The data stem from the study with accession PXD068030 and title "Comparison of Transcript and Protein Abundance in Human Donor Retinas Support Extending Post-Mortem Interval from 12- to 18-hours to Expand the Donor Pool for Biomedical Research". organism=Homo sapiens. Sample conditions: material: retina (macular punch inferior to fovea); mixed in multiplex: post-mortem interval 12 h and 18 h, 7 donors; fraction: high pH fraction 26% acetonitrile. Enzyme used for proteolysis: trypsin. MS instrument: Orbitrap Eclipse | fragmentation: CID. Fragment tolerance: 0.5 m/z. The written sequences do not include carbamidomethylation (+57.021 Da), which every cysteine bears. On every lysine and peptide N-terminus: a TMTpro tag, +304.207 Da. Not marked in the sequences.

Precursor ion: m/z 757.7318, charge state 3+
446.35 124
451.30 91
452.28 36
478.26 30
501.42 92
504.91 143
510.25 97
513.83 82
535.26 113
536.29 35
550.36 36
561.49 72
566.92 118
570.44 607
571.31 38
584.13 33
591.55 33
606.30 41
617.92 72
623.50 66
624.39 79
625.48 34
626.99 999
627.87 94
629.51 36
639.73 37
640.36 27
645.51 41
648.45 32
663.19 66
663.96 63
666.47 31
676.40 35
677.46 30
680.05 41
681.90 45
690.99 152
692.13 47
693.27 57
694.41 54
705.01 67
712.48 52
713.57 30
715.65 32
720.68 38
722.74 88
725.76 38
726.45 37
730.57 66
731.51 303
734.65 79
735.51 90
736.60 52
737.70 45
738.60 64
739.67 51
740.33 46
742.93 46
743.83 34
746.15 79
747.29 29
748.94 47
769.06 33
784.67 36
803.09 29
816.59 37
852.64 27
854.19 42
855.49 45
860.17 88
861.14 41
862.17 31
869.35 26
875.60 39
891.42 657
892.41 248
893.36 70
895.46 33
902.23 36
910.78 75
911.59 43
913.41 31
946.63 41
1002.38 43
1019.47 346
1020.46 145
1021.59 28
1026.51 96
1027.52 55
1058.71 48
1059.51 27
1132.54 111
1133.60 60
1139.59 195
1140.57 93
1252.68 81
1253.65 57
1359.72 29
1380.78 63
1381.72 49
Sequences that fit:
1) ATFSDSLLIQPTSAGSTDR, confident
Chemical formula: C91[13C]7H160N24[15N]2O35
Theoretical neutral mass: 2270.1715 Da
Mass error: +0.9 ppm
Source protein: Isoform 4 of Microtubule-associated protein 2 (MAP2, P11137-4)
Protein positions: 202-220
Precursor neutral mass: 2270.174 Da
Stretches of unproven order: A1-F3, S4-S6, P11-T12, S13-A14, S16-R19
Matched peaks:
| m/z | ion |
|---|---|
| 446.35 | y9²⁺ |
| 478.26 | y4 |
| 501.42 | y10-H2O²⁺ |
| 510.25 | y10²⁺ |
| 513.83 | b7²⁺ |
| 535.26 | y5 |
| 536.29 | y5 iso1 |
| 566.92 | y11²⁺ |
| 570.44 | b8²⁺ |
| 624.39 | b3 |
| 625.48 | b3 iso1 |
| 626.99 | b9²⁺ |
| 690.99 | b10²⁺ |
| 693.27 | y7 |
| 860.17 | b14-H2O²⁺ |
| 891.42 | y9 |
| 892.41 | y9 iso1 |
| 895.46 | b6-H2O |
| 913.41 | b6 |
| 1019.47 | y10 |
| 1020.46 | y10 iso1 |
| 1026.51 | b7 |
| 1027.52 | b7 iso1 |
| 1132.54 | y11 |
| 1133.60 | y11 iso1 |
| 1139.59 | b8 |
| 1140.57 | b8 iso1 |
| 1252.68 | b9 |
| 1253.65 | b9 iso1 |
| 1380.78 | b10 |
| 1381.72 | b10 iso1 |